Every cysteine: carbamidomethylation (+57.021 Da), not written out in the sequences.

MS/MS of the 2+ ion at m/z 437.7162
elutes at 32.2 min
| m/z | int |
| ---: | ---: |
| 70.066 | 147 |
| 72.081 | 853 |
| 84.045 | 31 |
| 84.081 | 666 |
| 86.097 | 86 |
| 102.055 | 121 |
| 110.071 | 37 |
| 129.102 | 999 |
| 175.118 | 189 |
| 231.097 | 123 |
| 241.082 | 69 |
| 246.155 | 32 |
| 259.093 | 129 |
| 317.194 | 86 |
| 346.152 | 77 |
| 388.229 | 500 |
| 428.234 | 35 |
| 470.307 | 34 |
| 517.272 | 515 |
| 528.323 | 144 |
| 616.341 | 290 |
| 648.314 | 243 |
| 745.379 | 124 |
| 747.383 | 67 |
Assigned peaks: 175.118 -> y_1 +R; 246.155 -> y_2 +A; 317.194 -> y_3 +A; 388.229 -> y_4 +A; 517.272 -> y_5 +E; 616.341 -> y_6 +V; 745.379 -> y_7 +E; 259.093 -> b_2 +EE; 241.082 -> b_2-H2O; 102.055 -> a_1; 231.097 -> a_2; 72.081 -> immonium V; 84.045 -> immonium E-H2O
Putative peptide: EEVEAAAR
How sure: near certain
Next best: n/a
Modified residues: none | Chemical formula: C35H59N11O15 | Mass error: -1.6 ppm | Backbone bonds with an ion: 7 of 7 | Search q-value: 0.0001 | Protein's organism: Pseudomonas putida | Neutral mass: 873.418 Da | Residues the ladder does not order: none

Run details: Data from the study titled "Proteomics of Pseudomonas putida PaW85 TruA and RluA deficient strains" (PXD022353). organism=Pseudomonas putida KT2440. Sample details: strain: PaW85 (KT2440 isogenic); material: whole cells; genotype: wild type; medium: M9 glucose + casamino acids; time: mid-log phase. Proteolysis: trypsin. Acquisition instrument: LTQ Orbitrap XL.